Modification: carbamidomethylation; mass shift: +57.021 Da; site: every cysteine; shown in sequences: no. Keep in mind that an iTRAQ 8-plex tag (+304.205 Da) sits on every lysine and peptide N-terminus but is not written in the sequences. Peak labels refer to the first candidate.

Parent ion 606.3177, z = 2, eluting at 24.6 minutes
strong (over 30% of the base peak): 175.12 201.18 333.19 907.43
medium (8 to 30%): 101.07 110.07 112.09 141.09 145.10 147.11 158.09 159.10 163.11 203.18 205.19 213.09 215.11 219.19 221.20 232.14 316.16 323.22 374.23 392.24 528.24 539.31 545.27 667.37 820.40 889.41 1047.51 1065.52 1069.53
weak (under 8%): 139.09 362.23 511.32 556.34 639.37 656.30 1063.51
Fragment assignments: 101.07 (Q immonium); 112.09 (R-NH3 immonium); 158.09 (y1-NH3); 175.12 (y1); 213.09 (internal PD); 215.11 (y2-NH3); 232.14 (y2); 316.16 (y3-NH3); 333.19 (y3); 392.24 (b1); 511.32 (a2); 528.24 (y5-NH3); 539.31 (b2); 545.27 (y5); 639.37 (a3); 656.30 (y6-NH3); 667.37 (b3); 820.40 (y7)
First choice: SFQPDTGR
Certainty: 0.99
Chemical formula: C45[13C]7H82N15[15N]O17
Calculated mass: 1210.6249 Da
Cleavages seen: 6 of 7
Source protein: Pyruvate carboxylase (PC, A0A8C2RKU1)
Neutral mass: 1210.621 Da
Stretches of unproven order: P4-D5

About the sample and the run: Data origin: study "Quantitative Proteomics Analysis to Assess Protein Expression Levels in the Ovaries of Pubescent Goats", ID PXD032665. Sample organism: Capra hircus. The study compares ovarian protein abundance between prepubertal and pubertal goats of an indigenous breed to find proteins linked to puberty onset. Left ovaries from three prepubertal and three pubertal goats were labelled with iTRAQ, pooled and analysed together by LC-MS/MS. Recorded for this sample: strain: Anhui white goat; material: ovary; itraq mix: prepubertal and pubertal ovaries. The protease used was trypsin. Acquisition instrument: Q Exactive HF.